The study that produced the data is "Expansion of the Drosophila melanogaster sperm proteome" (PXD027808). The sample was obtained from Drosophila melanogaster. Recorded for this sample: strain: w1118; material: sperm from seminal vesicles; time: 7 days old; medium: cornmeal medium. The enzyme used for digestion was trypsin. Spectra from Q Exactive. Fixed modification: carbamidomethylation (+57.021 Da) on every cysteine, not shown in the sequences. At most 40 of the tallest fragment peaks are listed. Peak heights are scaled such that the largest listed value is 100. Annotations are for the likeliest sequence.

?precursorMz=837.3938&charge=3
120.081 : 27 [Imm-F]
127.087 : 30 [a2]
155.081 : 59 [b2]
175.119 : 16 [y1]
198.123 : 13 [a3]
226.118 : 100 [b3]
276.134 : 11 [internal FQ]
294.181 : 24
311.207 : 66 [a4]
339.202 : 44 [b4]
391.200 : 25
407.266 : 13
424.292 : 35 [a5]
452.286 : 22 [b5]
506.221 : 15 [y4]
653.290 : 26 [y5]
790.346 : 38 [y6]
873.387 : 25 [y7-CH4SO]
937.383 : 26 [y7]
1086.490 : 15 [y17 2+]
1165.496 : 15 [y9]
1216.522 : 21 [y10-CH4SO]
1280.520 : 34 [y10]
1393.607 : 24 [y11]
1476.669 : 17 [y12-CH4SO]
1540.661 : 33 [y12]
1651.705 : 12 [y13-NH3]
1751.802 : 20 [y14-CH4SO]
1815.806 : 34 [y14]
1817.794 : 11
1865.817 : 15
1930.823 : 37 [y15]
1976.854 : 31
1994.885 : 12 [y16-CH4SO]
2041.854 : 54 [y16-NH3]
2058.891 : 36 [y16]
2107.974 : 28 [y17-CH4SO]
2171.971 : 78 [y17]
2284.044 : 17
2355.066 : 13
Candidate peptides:
* GPALLQDFQFLDEVM[Oxidation]HFDSER (99%)
PTMs: oxidation on M15
Monoisotopic mass: 2509.1584 Da
Matched intensity: 87%
Cleavages seen: 15 of 20
Residues whose order the peaks leave open: G1-P2, F8-Q9, E13-V14, D18-E20